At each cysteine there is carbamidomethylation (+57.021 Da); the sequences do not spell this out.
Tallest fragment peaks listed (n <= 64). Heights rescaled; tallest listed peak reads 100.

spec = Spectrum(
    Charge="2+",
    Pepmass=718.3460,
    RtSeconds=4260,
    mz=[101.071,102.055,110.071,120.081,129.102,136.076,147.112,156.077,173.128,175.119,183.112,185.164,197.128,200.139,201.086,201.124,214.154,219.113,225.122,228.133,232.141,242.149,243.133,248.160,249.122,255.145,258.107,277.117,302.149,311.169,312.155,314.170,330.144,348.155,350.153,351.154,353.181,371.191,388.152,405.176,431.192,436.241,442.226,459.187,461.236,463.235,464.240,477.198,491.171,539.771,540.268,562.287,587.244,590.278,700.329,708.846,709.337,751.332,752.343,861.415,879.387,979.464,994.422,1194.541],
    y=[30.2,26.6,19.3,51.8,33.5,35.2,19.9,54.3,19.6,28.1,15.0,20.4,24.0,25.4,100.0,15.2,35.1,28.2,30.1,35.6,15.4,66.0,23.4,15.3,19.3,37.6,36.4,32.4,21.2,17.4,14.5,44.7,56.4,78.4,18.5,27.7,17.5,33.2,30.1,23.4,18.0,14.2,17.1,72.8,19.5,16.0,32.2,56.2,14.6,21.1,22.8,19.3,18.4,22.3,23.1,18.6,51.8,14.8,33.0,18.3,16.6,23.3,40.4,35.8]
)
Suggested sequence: QLSIDQFENEGR [secure, 99%]
Modifications: none
Chemical formula: C60H94N18O23
Precursor mass error: +2.5 ppm
Share of listed intensity explained: 29%
Bond coverage: 6 of 11
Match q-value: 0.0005
From protein: Uncharacterized protein (AXG93_2451s1010, A0A176VHT4)
Position in protein: 303-314
Neutral mass: 1434.677 Da
Residues the ladder does not order: Q1-L2, S3-I4, F7-E10
Peak annotations: y1 175.12 | y2 232.14 | y6 751.33 | y7 879.39 | y8 994.42 | y10 1194.54 | b2 242.15 | y5-NH3 587.24 | y7-H2O 2+ 431.19 | b2-NH3 225.12 | b3-H2O 311.17 | b3-NH3 312.16 | b5-NH3 540.27 | a1 101.07 | a2 214.15 | prec-H2O 2+ 709.34 | internal QFE 405.18 | E immonium 102.06 | F immonium 120.08

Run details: This sample is of Marchantia polymorpha origin. Sample details: run type: fraction series; material: thallus with rhizoids; pooled conditions: Tak-1, Tak-2, Mpfer-1, Mpmri-1; extract: strong cation exchange fractionation; fraction: SCX fraction 5. The sample was digested using trypsin. Acquisition details: instrument Q Exactive Plus, fragmentation HCD.